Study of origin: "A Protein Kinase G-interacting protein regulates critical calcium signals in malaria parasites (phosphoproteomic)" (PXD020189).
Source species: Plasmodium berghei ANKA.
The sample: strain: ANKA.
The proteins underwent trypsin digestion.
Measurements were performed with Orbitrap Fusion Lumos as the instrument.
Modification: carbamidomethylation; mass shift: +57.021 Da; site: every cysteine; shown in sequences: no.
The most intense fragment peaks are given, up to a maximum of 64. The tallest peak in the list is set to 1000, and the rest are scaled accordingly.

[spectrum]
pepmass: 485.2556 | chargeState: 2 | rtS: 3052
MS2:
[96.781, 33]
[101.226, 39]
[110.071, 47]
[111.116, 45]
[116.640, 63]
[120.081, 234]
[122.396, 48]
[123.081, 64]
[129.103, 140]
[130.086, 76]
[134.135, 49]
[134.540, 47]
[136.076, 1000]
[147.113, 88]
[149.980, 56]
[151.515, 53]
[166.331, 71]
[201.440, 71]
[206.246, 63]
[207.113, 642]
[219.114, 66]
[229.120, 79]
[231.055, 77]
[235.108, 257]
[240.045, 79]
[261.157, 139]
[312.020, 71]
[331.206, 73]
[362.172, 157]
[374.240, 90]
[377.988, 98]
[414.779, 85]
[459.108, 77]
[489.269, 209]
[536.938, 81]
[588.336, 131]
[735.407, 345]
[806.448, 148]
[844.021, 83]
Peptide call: YAFVDINK (prob. 0.99)
Modifications: none; Molecular formula: C46H68N10O13; Calculated mass: 968.4967 Da; Precursor mass error: -0.1 ppm; Order not fixed by the main ion series: none
Peak identities:
136.076 → Y immonium
207.113 → a2
735.407 → y6
235.108 → b2
120.081 → F immonium
489.269 → y4
362.172 → int. FVD
806.448 → y7
129.103 → y1-H2O
261.157 → y2
588.336 → y5
374.240 → y3
147.113 → y1
229.120 → int. DI
130.086 → y1-NH3
219.114 → int. AF